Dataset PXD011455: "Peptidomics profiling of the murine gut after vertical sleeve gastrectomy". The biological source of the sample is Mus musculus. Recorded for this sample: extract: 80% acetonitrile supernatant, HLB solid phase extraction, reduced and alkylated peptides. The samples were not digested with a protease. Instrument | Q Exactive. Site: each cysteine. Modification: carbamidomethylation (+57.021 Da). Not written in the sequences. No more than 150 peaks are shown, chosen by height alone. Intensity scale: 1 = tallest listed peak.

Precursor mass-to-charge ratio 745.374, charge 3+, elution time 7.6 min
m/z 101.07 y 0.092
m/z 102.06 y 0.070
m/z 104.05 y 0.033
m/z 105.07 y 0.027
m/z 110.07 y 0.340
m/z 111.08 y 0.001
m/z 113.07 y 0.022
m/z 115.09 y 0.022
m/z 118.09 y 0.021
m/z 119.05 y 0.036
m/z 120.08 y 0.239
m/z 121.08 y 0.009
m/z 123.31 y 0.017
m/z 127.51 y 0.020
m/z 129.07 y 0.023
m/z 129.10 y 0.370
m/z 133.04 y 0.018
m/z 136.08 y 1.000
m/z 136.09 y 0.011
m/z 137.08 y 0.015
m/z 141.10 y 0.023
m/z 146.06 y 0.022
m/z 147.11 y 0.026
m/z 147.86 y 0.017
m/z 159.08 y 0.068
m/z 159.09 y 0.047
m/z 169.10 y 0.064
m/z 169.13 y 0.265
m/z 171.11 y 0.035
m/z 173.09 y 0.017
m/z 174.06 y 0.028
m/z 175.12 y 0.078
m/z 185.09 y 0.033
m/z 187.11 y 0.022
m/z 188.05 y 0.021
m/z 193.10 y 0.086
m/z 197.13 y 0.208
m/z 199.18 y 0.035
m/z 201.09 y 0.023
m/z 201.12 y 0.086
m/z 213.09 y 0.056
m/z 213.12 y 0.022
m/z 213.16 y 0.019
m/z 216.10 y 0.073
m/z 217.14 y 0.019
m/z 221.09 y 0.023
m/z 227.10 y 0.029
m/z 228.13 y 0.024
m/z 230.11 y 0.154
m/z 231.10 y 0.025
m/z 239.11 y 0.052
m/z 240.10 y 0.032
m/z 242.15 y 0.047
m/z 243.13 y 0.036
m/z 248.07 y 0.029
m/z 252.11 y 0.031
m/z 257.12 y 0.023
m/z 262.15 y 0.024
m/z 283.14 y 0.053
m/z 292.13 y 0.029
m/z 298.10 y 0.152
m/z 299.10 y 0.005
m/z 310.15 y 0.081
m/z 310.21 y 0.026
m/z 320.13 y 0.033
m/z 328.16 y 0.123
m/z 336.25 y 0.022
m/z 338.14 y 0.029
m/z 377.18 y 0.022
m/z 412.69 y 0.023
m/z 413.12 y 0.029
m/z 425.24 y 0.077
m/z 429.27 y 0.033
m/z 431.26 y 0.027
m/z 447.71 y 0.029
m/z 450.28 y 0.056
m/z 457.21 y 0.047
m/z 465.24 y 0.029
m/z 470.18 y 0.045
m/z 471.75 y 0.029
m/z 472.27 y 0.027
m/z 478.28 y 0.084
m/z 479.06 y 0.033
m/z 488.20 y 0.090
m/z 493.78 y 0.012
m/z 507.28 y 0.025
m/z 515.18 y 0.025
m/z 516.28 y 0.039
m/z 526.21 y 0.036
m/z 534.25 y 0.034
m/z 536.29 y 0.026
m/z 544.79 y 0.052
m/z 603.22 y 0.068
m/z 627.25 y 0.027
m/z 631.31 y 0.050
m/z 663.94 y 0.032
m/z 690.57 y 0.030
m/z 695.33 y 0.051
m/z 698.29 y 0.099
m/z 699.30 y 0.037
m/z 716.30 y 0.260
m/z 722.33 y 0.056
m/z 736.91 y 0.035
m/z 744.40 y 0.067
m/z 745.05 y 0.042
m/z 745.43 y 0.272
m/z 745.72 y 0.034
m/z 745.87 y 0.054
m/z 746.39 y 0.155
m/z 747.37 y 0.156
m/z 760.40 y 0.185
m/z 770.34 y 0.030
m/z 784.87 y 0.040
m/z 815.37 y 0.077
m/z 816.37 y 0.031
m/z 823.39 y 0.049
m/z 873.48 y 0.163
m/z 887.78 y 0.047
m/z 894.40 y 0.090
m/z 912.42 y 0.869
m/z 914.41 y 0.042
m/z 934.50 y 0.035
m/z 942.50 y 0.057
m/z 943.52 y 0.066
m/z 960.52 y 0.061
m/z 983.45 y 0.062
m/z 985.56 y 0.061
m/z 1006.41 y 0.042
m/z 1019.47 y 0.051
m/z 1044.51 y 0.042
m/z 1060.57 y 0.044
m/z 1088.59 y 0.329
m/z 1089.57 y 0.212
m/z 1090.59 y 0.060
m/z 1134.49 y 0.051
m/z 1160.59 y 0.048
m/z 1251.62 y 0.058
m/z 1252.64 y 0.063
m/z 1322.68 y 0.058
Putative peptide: ILNHPGQISAGYAPVLDCHTA
Assignment confidence: 99%
Modifications: only the fixed ones
Chemical formula: C98H152N28O30S
Monoisotopic mass: 2233.0950 Da
Share of listed intensity explained: 59%
Cleavages seen: 13 of 20
From protein: Elongation factor 1-alpha 1 (Eef1a1, P10126)
Position in protein: 346-366
Species: Mus musculus
Residues the ladder does not order: I1-H4, P5-Q7, H19-A21
Fragment assignments:
| m/z | ion |
|---|---|
| 136.08 | imm(Y) |
| 912.42 | y(8) |
| 110.07 | imm(H) |
| 1088.59 | b(11) |
| 169.13 | int PV-CO |
| 716.30 | y(6) |
| 197.13 | int PV |
| 760.40 | b(7) |
| 873.48 | b(8) |
| 298.10 | int CH |
| 328.16 | y(3) |
| 698.29 | y(6)-H2O |
| 101.07 | imm(Q) |
| 488.20 | y(4) |
| 894.40 | y(8)-H2O |
| 193.10 | int GY-CO |
| 201.12 | int IS |
| 478.28 | b(4) |
| 310.15 | y(3)-H2O |
| 425.24 | int PVLD |
| 815.37 | y(7) |
| 216.10 | int SAG |
| 159.08 | int SA |
| 603.22 | y(5) |
| 169.10 | int AP |
| 983.45 | y(9) |
| 960.52 | b(9) |
| 1251.62 | b(12) |
| 1322.68 | b(13) |
| 942.50 | b(9)-H2O |
| 722.33 | int PVLDCH |
| 283.14 | int PGQ |
| 544.79 | b(11)^2 |
| 239.11 | int HT |
| 242.15 | int QI |
| 470.18 | y(4)-H2O |
| 516.28 | b(10)^2 |
| 526.21 | int LDCH |
| 199.18 | a(2) |
| 816.37 | y(7) M+1 |
| 447.71 | y(8)-H2O^2 |
| 292.13 | int AGY |
| 413.12 | int DCH |
| 536.29 | b(11)-NH3^2 |
| 310.21 | int PVL |
| 507.28 | b(10)-H2O^2 |
| 228.13 | int LN |
| 221.09 | int GY |
| 141.10 | int AP-CO |
| 129.07 | int AG |
| 213.16 | int VL |
| 133.04 | imm(C(cam)) |
| 137.08 | imm(Y) M+1 |
| 299.10 | int CH M+1 |
| 111.08 | imm(H) M+1 |